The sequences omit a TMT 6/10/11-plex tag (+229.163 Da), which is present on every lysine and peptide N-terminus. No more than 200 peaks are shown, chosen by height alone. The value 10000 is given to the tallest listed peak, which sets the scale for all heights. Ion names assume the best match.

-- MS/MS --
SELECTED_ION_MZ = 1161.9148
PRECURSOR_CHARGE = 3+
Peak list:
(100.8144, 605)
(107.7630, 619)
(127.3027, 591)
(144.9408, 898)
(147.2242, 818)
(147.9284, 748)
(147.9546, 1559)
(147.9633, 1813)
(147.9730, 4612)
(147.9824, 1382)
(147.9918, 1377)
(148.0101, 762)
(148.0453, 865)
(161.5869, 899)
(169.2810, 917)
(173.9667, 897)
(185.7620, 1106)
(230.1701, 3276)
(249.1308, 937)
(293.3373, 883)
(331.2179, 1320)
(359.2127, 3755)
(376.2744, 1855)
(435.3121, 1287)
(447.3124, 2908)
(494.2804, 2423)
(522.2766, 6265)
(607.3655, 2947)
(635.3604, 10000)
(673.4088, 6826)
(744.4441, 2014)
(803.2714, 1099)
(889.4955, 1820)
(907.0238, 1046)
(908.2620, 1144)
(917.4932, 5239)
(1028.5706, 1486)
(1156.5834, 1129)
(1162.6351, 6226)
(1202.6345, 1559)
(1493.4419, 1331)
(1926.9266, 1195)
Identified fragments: 635.36 (b3) | 673.41 (y4) | 522.28 (b2) | 917.49 (b6) | 359.21 (b1) | 230.17 (whole tag) | 607.37 (a3) | 447.31 (y2) | 494.28 (a2) | 744.44 (y5) | 376.27 (y1) | 889.50 (a6) | 331.22 (a1)
Proposed peptide: EYIPGQPPLSQSSHSTAGSESSGPEAPEAK
Match confidence: good, 90%
Modified residues: only the fixed ones
Error: +0.5 ppm
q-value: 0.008
Neutral mass: 3482.723 Da
Order not shown by the fragments: P4-Q6, P7-E25, P27-E28

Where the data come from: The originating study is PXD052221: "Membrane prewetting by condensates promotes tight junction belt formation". Biological source: Canis lupus familiaris. Sample details: strain: MDCK-II. The digest was prepared with trypsin. These spectra were measured on Orbitrap Fusion Lumos.